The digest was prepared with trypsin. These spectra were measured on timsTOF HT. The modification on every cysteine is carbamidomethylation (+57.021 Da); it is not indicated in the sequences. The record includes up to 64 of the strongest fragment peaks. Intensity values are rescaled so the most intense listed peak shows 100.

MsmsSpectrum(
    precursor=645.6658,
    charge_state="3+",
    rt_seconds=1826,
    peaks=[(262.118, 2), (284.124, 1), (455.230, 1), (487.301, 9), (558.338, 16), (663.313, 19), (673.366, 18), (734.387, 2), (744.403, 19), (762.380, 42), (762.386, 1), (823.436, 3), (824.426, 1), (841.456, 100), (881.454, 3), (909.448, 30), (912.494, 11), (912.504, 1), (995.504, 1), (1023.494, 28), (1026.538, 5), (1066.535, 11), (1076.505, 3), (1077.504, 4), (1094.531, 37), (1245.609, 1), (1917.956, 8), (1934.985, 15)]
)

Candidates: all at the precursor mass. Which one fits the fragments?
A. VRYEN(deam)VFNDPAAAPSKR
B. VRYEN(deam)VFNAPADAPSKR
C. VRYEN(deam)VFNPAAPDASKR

B = VRYEN(deam)VFNAPADAPSKR.

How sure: 95%
Interpreted peaks: internal-FN (262.12) | internal-PAD (284.12) | b7(2+) (455.23) | y4 (487.30) | y5 (558.34) | b5 (663.31) | y6 (673.37) | a6 (734.39) | y7 (744.40) | b6 (762.38) | y8-17 (824.43) | y8 (841.46) | a7 (881.45) | b7 (909.45) | y9 (912.49) | a8 (995.50) | b8 (1023.49) | y10 (1026.54) | a9 (1066.54) | b9-17 (1077.50) | b9 (1094.53) | prec (1934.99)